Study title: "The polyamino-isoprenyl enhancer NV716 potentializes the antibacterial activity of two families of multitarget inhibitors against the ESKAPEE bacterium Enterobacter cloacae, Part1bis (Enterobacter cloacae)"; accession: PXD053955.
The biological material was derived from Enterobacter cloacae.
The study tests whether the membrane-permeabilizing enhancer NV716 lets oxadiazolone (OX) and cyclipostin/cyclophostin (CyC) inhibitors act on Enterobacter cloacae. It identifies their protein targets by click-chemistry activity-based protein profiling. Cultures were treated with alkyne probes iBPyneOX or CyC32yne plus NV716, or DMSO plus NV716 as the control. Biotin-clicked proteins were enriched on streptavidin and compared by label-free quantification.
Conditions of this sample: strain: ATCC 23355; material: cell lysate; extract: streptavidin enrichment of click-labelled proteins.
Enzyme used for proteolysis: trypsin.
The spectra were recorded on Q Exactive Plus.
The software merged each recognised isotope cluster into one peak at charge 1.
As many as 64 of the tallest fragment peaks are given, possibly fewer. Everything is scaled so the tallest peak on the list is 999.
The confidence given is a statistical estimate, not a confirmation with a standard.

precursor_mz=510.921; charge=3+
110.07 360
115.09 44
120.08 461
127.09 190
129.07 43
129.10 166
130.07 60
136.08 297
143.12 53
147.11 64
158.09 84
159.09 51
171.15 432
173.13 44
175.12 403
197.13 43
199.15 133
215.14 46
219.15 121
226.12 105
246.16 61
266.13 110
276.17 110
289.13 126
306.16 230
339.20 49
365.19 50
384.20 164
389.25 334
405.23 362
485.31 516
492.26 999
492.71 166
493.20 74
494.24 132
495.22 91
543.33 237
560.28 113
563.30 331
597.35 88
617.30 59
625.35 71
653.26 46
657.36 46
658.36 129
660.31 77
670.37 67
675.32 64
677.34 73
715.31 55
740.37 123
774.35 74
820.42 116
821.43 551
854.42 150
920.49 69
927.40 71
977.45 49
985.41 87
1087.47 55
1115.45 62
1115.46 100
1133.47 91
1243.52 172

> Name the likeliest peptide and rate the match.
1. FVHQLDNNASVMR, probability 99%

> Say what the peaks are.
175.12: y1
306.16: y2
405.23: y3
492.26: y4
563.30: y5
677.34: y6
384.20: b3
625.35: b5
740.37: b6
854.42: b7
158.09: y1-17
289.13: y2-17
660.31: y6-17
774.35: y7-17
219.15: a2
597.35: a5
266.13: int(HQ)
365.19: int(VHQ)
110.07: imm. H
120.08: imm. F

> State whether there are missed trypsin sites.
It has none.

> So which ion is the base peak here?
Assignment for m/z 492.26: y4, i.e. the last 4 residues (SVMR), charge 1+.

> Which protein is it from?
Spermidine N(1)-acetyltransferase (DM877_18520, A0A4Q2E7V6), residues 19 to 31; number of other genes with the same peptide: 6.

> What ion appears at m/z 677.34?
m/z 677.34 is assigned as y6, that is, the last 6 residues (NASVMR), charge 1+.